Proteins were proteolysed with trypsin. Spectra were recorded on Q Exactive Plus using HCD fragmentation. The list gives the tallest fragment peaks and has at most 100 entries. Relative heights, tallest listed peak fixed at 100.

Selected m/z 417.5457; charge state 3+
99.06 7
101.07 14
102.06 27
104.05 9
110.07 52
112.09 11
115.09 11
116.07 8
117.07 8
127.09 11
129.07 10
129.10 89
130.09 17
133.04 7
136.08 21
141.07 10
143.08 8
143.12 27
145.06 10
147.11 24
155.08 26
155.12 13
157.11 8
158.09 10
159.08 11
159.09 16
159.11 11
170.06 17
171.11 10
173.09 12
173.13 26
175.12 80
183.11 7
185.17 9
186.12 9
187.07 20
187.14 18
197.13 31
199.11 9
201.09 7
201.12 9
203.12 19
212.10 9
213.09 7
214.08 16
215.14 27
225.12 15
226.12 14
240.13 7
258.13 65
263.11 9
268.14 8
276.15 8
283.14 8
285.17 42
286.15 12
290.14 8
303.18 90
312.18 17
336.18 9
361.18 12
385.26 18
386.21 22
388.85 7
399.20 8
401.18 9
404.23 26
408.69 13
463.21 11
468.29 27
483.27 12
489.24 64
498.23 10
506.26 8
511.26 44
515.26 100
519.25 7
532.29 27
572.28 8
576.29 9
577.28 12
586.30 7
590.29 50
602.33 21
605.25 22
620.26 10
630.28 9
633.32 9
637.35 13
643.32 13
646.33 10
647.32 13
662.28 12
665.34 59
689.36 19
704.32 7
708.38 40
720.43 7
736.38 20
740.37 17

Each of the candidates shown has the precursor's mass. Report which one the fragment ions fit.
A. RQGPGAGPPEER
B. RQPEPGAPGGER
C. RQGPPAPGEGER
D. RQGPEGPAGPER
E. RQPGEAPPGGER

Option B. For the b and y ions, the match counts are 3 for A, 11 for B, 3 for C, 2 for D and 6 for E.

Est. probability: 0.99
Interpreted peaks: 101.07 (Imm-Q); 102.06 (Imm-E); 112.09 (Imm-R-NH3); 157.11 (y1-H2O); 158.09 (y1-NH3); 175.12 (y1); 212.10 (internal-PGG); 226.12 (internal-PGA); 258.13 (y5++); 268.14 (b2-NH3); 283.14 (internal-GAPG); 285.17 (b2); 286.15 (y2-H2O); 361.18 (y3); 401.18 (y4-NH3); 483.27 (a4); 498.23 (y5-NH3); 511.26 (b4); 515.26 (y5); 586.30 (y6); 637.35 (a6); 643.32 (y7); 665.34 (b6); 708.38 (a7); 736.38 (b7); 740.37 (y8)